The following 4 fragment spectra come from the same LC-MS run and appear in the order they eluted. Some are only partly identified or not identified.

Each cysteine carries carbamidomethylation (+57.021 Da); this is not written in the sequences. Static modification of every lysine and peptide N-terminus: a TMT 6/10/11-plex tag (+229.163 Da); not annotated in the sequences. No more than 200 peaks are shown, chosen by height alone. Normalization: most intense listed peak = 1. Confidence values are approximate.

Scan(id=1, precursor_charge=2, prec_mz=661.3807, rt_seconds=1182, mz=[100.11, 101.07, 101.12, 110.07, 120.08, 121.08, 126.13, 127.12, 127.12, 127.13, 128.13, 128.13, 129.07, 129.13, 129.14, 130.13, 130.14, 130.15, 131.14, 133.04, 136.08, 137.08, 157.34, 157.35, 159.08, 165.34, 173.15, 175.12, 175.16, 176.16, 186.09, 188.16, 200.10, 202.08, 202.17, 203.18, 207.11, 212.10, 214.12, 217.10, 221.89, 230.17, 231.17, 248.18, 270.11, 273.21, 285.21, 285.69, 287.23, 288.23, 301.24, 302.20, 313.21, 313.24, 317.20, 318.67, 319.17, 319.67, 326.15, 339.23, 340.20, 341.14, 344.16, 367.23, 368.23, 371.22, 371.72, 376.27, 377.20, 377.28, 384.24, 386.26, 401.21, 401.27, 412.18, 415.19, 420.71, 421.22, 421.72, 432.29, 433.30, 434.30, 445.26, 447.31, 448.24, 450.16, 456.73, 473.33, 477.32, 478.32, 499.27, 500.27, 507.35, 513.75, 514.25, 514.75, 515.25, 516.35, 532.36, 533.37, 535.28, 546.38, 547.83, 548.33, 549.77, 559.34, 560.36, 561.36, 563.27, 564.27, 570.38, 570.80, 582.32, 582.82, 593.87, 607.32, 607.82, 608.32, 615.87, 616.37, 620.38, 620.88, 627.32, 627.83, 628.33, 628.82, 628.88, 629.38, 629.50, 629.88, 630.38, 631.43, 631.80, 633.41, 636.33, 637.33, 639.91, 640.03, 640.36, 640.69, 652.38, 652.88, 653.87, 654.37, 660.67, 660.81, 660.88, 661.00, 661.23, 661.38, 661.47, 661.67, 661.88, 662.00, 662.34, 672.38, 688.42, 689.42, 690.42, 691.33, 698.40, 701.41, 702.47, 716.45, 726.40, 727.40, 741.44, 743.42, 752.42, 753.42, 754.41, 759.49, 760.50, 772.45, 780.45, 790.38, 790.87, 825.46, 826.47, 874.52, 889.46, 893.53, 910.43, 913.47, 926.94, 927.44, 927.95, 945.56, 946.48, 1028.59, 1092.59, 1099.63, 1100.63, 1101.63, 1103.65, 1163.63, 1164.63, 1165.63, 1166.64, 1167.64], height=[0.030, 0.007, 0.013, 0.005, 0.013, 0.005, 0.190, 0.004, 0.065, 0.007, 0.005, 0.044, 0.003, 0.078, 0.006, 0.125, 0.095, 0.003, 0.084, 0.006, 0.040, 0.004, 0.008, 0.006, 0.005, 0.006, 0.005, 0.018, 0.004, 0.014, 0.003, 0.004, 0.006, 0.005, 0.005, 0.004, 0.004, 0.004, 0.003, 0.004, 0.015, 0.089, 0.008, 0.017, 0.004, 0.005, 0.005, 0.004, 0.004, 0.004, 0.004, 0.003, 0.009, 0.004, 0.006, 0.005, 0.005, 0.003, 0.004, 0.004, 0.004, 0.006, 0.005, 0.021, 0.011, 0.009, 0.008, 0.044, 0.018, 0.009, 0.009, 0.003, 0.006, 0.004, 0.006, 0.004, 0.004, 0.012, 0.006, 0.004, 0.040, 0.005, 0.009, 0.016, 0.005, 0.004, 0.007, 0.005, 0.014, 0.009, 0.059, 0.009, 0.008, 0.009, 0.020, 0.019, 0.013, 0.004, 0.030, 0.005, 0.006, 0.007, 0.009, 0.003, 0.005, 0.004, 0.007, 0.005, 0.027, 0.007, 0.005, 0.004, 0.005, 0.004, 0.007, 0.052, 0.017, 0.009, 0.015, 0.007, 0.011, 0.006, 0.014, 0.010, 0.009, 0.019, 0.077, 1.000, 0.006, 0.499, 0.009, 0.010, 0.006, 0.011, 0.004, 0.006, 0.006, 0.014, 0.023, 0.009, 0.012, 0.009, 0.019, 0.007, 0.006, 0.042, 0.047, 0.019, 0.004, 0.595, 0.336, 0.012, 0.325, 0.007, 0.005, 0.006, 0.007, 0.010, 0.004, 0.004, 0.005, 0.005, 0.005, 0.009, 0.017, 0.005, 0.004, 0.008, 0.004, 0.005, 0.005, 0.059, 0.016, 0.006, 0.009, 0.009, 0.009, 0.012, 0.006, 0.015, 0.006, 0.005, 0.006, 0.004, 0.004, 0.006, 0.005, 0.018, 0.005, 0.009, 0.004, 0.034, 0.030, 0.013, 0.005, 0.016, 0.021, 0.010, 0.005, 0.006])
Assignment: M[Oxidation]ADGAVVGK (probable)
Peak identities: reporter ion = 126.13 | reporter ion = 127.12 | reporter ion = 127.12 | reporter ion = 127.13 | reporter ion = 128.13 | reporter ion = 128.13 | reporter ion = 129.13 | reporter ion = 129.14 | reporter ion = 130.13 | reporter ion = 130.14 | reporter ion = 130.15 | reporter ion = 131.14 | tag ion = 230.17 | tag ion isotope = 231.17 | y1 = 376.27 | b1 = 377.20 | y1 isotope = 377.28 | b2-CH4SO = 384.24 | y2 = 433.30 | y2 isotope = 434.30 | b2 = 448.24 | b3-CH4SO = 499.27 | b3-CH4SO isotope = 500.27 | y3 = 532.36 | y3 isotope = 533.37 | a3 = 535.28 | b3 = 563.27 | b3 isotope = 564.27 | b5-CH4SO = 627.32 | b5-CH4SO isotope = 628.33 | p-CH4SO++ = 629.38 | p-CH4SO++ isotope = 629.88 | p-CH4SO++ 2nd isotope = 630.38 | y4 = 631.43 | p-H2O++ = 652.38 | p-H2O++ isotope = 652.88 | p++ = 661.38 | p++ isotope = 661.88 | b5 = 691.33 | y5 = 702.47 | b6-CH4SO = 726.40 | b6-CH4SO isotope = 727.40 | y6 = 759.49 | y6 isotope = 760.50 | b7-CH4SO = 825.46 | b7-CH4SO isotope = 826.47 | y7 = 874.52 | b7 = 889.46 | y8 = 945.56 | b8 = 946.48

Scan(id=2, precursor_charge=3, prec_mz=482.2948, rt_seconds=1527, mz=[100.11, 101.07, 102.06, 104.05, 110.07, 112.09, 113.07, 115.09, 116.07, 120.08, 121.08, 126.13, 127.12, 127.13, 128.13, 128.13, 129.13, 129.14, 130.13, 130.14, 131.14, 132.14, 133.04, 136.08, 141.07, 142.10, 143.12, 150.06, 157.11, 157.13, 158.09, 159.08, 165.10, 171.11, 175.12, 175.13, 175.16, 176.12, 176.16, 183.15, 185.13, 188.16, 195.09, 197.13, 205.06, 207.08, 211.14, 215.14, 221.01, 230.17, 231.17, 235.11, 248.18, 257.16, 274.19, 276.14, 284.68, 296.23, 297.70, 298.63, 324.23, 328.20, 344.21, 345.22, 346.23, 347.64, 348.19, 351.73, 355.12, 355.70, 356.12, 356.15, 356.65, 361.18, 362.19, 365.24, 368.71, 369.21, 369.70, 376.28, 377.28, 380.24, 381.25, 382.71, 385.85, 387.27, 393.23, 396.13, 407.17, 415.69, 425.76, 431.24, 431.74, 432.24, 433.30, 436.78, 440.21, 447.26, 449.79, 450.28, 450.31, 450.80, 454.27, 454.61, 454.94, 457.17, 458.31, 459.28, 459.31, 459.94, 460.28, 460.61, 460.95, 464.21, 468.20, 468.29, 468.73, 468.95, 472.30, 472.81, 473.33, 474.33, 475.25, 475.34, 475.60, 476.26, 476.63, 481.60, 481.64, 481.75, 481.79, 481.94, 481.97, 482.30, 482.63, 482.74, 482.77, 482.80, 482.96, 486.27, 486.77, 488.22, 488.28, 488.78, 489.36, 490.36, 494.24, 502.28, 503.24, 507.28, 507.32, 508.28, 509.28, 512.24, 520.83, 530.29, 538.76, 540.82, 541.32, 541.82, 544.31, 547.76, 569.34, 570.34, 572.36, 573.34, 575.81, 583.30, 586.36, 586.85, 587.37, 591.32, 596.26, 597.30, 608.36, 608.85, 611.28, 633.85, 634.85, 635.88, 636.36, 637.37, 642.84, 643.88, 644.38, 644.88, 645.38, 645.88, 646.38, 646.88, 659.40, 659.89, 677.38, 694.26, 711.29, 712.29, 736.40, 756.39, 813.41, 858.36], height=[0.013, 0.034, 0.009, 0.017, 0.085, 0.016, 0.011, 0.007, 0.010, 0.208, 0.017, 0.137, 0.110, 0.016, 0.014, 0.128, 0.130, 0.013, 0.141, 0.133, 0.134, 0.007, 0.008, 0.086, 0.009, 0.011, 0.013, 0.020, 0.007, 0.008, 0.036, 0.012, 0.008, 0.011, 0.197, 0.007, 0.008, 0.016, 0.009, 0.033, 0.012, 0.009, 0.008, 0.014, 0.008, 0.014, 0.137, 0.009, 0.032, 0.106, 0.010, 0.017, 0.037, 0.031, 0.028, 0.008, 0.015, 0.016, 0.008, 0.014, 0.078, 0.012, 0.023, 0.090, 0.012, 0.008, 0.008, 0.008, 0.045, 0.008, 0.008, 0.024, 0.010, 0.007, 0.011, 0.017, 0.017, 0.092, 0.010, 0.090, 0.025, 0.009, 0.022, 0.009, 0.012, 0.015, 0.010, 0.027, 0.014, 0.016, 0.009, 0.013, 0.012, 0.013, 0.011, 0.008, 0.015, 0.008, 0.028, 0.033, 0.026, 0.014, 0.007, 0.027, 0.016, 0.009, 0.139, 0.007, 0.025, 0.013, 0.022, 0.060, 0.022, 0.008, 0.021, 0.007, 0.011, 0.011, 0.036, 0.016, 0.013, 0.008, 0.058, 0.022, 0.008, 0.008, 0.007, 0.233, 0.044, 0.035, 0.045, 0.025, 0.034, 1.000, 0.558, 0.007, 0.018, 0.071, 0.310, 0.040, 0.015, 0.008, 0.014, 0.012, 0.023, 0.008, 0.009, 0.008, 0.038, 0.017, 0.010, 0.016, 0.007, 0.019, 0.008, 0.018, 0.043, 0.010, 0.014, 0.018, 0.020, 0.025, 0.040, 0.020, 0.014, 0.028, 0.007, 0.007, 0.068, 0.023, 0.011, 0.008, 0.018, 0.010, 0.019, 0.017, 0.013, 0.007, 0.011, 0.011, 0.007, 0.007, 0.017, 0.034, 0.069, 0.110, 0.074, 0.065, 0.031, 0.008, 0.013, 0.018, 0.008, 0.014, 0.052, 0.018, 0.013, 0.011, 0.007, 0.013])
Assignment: none found

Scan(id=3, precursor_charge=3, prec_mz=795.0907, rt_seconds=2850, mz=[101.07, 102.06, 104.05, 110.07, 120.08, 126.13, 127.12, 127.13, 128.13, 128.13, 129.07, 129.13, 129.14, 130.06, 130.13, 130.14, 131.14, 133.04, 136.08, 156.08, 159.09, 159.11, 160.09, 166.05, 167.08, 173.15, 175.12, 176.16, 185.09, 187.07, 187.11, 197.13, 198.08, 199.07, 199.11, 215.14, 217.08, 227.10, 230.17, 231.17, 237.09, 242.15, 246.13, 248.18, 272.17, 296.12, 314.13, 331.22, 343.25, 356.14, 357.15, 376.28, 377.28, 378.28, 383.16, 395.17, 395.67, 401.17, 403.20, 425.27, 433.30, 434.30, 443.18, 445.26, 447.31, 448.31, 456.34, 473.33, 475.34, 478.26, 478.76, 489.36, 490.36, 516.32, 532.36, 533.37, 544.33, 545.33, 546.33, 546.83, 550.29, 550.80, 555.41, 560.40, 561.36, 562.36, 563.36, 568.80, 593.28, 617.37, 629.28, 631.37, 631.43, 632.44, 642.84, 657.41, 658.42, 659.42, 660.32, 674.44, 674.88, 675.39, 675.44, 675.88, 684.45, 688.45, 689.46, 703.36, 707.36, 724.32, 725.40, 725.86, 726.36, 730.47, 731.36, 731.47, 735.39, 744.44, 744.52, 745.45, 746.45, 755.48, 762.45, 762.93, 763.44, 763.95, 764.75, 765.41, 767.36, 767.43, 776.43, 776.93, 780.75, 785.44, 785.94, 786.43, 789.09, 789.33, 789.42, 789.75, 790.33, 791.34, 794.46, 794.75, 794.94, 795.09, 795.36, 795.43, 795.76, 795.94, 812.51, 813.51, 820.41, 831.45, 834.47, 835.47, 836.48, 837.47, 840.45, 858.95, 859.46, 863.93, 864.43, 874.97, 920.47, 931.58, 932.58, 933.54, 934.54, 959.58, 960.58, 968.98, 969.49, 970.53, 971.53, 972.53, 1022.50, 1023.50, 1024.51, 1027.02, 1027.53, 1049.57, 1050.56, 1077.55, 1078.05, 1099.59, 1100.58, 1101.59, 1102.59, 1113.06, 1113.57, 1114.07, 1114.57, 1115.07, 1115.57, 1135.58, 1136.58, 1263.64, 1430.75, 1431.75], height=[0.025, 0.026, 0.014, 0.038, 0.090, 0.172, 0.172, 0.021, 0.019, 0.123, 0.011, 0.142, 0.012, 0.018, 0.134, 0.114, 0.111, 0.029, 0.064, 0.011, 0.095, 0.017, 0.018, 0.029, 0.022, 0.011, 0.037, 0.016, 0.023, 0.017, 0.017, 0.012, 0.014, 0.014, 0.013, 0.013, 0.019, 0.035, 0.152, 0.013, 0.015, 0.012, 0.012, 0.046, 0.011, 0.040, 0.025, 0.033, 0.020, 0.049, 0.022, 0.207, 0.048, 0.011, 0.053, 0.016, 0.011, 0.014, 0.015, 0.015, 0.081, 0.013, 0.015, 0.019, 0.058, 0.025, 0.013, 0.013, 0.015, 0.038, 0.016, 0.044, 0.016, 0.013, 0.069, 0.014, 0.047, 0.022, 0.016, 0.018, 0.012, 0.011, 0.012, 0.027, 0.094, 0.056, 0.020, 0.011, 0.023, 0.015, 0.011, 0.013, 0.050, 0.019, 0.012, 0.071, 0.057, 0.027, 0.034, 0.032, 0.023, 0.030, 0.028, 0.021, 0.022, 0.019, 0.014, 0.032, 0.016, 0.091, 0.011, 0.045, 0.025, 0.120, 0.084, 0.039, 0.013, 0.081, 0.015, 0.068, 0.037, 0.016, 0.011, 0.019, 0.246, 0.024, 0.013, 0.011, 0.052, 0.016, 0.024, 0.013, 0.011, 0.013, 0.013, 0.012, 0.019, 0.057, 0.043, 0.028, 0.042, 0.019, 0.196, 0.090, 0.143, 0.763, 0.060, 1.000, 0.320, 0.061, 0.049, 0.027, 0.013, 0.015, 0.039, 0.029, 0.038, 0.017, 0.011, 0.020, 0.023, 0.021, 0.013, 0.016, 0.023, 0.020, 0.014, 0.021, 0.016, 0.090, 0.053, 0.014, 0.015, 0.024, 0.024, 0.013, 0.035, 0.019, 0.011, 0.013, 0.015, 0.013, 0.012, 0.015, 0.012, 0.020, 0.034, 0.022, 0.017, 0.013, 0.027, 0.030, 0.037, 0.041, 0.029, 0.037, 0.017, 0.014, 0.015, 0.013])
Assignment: TNVISPEELTDVCLNAK + a sodium ion in place of a proton (+21.982 Da) (site open) (probable)
Peak identities: Imm-E = 102.06 | reporter ion = 126.13 | reporter ion = 127.12 | reporter ion = 127.13 | reporter ion = 128.13 | reporter ion = 128.13 | reporter ion = 129.13 | reporter ion = 129.14 | reporter ion = 130.13 | reporter ion = 130.14 | reporter ion = 131.14 | Imm-C(cam) = 133.04 | tag ion = 230.17 | tag ion isotope = 231.17 | internal-SPE-H2O = 296.12 | internal-SPE = 314.13 | b1 = 331.22 | internal-PEE = 356.14 | internal-PEE isotope = 357.15 | y1 = 376.28 | y1 isotope = 377.28 | y1 2nd isotope = 378.28 | internal-SPEE = 443.18 | b2 = 445.26 | y2 = 447.31 | y2 isotope = 448.31 | b3 = 544.33 | b3 isotope = 545.33 | b3 2nd isotope = 546.33 | y3 = 561.36 | y3 isotope = 562.36 | y3 2nd isotope = 563.36 | y9++ = 642.84 | b4 = 657.41 | b4 isotope = 658.42 | b4 2nd isotope = 659.42 | y4 = 674.44 | y4 isotope = 675.44 | y10++ = 707.36 | b5 = 744.44 | b5 isotope = 745.45 | b5 2nd isotope = 746.45 | p-H2O+++ = 789.09 | p-NH3+++ = 789.42 | p-NH3+++ isotope = 789.75 | p+++ = 795.09 | p+++ isotope = 795.43 | p+++ 2nd isotope = 795.76 | y12++ = 820.41 | y5 = 834.47 | y5 isotope = 835.47 | y13++ = 863.93 | y13++ isotope = 864.43 | y14++ = 920.47 | y6 = 933.54 | y6 isotope = 934.54 | b7 = 970.53 | b7 isotope = 971.53 | b7 2nd isotope = 972.53 | y16++ = 1027.02 | y16++ isotope = 1027.53 | b8 = 1099.59

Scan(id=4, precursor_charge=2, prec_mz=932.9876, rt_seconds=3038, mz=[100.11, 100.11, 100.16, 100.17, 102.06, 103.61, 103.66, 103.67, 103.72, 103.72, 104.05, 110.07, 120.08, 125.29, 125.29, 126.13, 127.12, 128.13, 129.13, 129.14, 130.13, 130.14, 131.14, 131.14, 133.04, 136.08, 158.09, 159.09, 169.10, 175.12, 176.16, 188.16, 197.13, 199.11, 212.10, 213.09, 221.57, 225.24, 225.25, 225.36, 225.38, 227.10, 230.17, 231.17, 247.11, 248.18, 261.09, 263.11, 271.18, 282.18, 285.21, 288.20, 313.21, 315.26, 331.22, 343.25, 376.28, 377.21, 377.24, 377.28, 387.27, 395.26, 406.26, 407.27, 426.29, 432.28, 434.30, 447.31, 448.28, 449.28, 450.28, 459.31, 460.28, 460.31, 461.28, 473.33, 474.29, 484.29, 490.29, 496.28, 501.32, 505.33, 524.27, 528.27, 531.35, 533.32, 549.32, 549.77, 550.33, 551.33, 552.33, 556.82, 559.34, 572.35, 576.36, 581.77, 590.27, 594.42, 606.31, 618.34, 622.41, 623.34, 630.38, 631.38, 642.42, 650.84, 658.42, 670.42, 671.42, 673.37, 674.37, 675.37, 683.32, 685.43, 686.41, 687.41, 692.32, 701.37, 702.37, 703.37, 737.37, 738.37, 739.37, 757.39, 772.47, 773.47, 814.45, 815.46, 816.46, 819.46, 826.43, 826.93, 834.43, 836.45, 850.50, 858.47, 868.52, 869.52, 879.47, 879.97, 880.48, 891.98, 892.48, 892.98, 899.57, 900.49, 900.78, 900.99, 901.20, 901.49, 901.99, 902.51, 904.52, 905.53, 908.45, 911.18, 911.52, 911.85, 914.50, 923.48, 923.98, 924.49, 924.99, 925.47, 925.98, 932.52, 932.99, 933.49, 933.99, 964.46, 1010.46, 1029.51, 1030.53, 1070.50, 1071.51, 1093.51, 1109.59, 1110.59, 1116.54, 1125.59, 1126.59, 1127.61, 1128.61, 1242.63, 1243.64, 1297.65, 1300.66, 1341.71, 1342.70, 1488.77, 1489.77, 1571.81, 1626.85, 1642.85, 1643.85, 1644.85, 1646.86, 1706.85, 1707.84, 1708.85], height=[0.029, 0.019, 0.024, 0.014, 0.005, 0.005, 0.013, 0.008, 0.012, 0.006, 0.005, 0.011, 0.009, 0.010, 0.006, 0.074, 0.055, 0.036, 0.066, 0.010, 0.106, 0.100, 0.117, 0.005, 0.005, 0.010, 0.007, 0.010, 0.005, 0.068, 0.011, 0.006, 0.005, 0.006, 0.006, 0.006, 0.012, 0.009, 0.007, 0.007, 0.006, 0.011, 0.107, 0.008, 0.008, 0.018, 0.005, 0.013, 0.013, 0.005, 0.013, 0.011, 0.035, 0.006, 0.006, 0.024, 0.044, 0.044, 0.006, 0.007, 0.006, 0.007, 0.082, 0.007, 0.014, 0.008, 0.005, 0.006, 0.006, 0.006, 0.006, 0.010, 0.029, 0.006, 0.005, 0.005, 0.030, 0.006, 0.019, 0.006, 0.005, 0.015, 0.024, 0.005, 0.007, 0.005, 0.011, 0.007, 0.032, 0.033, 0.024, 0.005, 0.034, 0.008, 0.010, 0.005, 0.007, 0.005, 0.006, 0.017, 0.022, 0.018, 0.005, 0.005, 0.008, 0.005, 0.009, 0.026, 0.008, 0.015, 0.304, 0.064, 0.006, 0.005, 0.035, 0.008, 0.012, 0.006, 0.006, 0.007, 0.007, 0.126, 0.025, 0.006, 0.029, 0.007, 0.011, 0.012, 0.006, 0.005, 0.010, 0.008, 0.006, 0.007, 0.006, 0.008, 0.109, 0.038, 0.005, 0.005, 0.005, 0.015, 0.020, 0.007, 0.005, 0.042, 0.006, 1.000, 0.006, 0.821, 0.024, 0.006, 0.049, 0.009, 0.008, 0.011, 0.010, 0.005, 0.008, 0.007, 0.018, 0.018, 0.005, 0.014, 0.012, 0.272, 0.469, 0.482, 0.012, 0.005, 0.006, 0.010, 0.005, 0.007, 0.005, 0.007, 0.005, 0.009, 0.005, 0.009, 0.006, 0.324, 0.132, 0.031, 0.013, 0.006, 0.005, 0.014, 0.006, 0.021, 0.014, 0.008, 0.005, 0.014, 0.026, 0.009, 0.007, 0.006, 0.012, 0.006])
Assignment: M[Oxidation]FVDPEESLANVLR (secure)
Peak identities: Imm-E = 102.06 | Imm-M = 104.05 | Imm-F = 120.08 | reporter ion = 126.13 | reporter ion = 127.12 | reporter ion = 128.13 | reporter ion = 129.13 | reporter ion = 129.14 | reporter ion = 130.13 | reporter ion = 130.14 | reporter ion = 131.14 | reporter ion = 131.14 | y1-NH3 = 158.09 | y1 = 175.12 | tag ion = 230.17 | tag ion isotope = 231.17 | y2-NH3 = 271.18 | y2 = 288.20 | b1 = 377.21 | y3 = 387.27 | b2-CH4SO = 460.28 | b2-CH4SO isotope = 461.28 | y4-NH3 = 484.29 | a2 = 496.28 | y4 = 501.32 | b2 = 524.27 | b3-CH4SO = 559.34 | y5 = 572.35 | b3 = 623.34 | b4-CH4SO = 674.37 | b4-CH4SO isotope = 675.37 | y6 = 685.43 | b4 = 738.37 | b4 isotope = 739.37 | y7 = 772.47 | y7 isotope = 773.47 | p-CH4SO++ = 900.99 | p-CH4SO++ isotope = 901.49 | p-CH4SO++ 2nd isotope = 901.99 | p-H2O++ = 923.98 | p-H2O++ isotope = 924.49 | p-H2O++ 2nd isotope = 924.99 | p++ = 932.99 | p++ isotope = 933.49 | p++ 2nd isotope = 933.99 | b6 = 964.46 | b7-CH4SO = 1029.51 | b7 = 1093.51 | y10-H2O = 1109.59 | y10-NH3 = 1110.59 | b8-CH4SO = 1116.54 | y10 = 1127.61 | y10 isotope = 1128.61 | y11 = 1242.63 | y11 isotope = 1243.64 | b10-CH4SO = 1300.66 | y12 = 1341.71 | y12 isotope = 1342.70 | y13 = 1488.77 | y13 isotope = 1489.77 | b13-CH4SO = 1626.85

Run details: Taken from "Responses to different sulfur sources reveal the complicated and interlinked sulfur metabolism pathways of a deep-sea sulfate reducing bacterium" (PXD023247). Source organism: Oceanidesulfovibrio marinus. The sample: run type: fraction series; strain: CS1; material: cells. Proteolysis: trypsin. Instrument: Q Exactive Plus (fragmentation by HCD).